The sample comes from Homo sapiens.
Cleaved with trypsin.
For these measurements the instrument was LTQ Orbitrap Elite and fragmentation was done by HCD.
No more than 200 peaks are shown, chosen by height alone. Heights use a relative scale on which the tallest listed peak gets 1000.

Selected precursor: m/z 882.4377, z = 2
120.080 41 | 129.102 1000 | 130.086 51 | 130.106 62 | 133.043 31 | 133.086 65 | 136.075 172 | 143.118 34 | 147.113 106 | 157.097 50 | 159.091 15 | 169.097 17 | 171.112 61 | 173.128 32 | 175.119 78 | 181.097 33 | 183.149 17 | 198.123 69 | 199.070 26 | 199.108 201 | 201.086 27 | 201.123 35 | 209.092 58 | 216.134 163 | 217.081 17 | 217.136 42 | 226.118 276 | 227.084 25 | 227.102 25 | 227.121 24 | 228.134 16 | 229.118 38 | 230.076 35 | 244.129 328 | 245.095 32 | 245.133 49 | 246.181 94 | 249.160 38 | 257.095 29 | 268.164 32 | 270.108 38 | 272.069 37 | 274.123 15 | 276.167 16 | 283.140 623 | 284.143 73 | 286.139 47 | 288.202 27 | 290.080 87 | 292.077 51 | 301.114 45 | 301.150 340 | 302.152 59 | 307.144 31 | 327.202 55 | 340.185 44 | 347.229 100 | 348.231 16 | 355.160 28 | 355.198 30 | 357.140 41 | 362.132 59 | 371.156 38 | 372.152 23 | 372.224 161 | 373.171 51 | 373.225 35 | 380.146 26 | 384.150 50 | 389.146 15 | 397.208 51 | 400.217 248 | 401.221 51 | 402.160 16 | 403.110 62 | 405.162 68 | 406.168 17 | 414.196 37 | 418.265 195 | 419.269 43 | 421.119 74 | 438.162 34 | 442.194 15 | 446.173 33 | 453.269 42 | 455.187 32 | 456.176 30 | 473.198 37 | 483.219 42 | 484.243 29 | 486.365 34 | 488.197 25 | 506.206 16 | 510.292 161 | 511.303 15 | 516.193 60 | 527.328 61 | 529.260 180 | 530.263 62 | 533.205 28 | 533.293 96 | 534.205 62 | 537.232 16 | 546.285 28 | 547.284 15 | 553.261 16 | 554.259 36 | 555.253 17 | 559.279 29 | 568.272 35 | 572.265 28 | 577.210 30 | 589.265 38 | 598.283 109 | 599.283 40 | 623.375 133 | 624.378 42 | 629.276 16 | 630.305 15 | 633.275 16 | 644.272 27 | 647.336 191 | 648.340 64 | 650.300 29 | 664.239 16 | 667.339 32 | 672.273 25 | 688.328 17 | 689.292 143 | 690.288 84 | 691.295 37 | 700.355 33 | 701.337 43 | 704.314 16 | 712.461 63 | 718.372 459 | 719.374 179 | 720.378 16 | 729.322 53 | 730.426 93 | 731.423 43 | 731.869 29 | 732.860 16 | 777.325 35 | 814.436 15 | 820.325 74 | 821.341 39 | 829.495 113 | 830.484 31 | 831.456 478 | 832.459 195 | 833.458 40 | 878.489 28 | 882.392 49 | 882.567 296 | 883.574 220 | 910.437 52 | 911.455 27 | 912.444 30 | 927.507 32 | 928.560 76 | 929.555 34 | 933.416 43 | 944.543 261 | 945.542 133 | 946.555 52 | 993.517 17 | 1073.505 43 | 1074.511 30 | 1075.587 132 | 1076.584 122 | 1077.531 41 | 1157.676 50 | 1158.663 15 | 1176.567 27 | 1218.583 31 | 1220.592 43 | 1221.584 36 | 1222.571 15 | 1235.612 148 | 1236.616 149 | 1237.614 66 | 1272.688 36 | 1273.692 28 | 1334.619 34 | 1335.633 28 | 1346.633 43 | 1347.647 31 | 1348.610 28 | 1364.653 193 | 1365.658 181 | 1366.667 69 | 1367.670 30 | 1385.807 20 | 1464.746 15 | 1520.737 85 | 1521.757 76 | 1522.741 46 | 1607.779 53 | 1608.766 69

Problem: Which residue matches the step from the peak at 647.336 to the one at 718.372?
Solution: For a gap of 71.036, the match is alanine (A), with residue mass 71.037.

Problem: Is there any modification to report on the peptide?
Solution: Yes, report carbamidomethylation on the N-terminus and carbamidomethylation on C6.

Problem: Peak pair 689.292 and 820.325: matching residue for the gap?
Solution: With a residue mass of 131.040, methionine (M) matches the gap of 131.033.

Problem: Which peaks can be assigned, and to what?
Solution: 147.11 = y1 | 246.18 = y2 | 347.23 = y3 | 418.27 = y4 | 533.29 = y5 | 647.34 = y6 | 718.37 = y7 | 831.46 = y8 | 944.54 = y9 | 1075.59 = y10 | 1235.61 = y11 | 1364.65 = y12 | 1520.74 = y14 | 1607.78 = y15 | 157.10 = b1 | 244.13 = b2 | 301.15 = b3 | 400.22 = b4 | 529.26 = b5 | 689.29 = b6 | 820.33 = b7 | 933.42 = b8 | 130.09 = y1-NH3 | 630.31 = y6-NH3 | 700.36 = y7-H2O | 814.44 = y8-NH3 | 927.51 = y9-NH3 | 1218.58 = y11-NH3 | 226.12 = b2-H2O | 283.14 = b3-H2O | 129.10 = a1 | 216.13 = a2 | 372.22 = a4 | 173.13 = int(TV-CO) | 201.12 = int(TV) | 217.14 = int(MI-CO) | 229.12 = int(VE) | 230.08 = int(ND) | 245.13 = int(MI) | 272.07 = int(EC[Carbamidomethyl]-H2O) | 286.14 = int(GVE) | 290.08 = int(EC[Carbamidomethyl]) | 292.08 = int(C[Carbamidomethyl]M) | 301.11 = int(AND) | 372.15 = int(ANDA) | 373.17 = int(SGVE) | 389.15 = int(VEC[Carbamidomethyl]) | 402.16 = int(NDAT) | 403.11 = int(EC[Carbamidomethyl]M-H2O) | 405.16 = int(C[Carbamidomethyl]MI) | 414.20 = int(IAND) | 421.12 = int(EC[Carbamidomethyl]M) | 446.17 = int(GVEC[Carbamidomethyl]) | 534.21 = int(EC[Carbamidomethyl]MI) | 133.04 = imm. C(cam) | 130.11 = a1 isotope | 227.12 = b2-H2O isotope | 284.14 = b3-H2O isotope | 302.15 = b3 isotope | 348.23 = y3 isotope | 373.23 = a4 isotope | 401.22 = b4 isotope | 406.17 = int(C[Carbamidomethyl]MI) isotope | 419.27 = y4 isotope | 530.26 = b5 isotope | 648.34 = y6 isotope | 719.37 = y7 isotope | 720.38 = y7 2nd isotope | 832.46 = y8 isotope | 833.46 = y8 2nd isotope | 945.54 = y9 isotope | 1076.58 = y10 isotope | 1236.62 = y11 isotope | 1237.61 = y11 2nd isotope | 1365.66 = y12 isotope | 1366.67 = y12 2nd isotope | 1367.67 = y12 3rd isotope

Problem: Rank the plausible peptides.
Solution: [Carbamidomethyl]-VSGVEC[Carbamidomethyl]MIIANDATVK
Match confidence: fairly confident
Also possible: none found

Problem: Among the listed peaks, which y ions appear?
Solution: y1, y2, y3, y4, y5, y6, y7, y8, y9, y10, y11, y12, y14 and y15.

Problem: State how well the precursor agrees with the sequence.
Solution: The calculated m/z is 882.4370, so the error is +0.8 ppm.

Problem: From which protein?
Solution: Methylcrotonoyl-CoA carboxylase beta chain, mitochondrial (MCCC2, Q9HCC0), residues 126 to 141.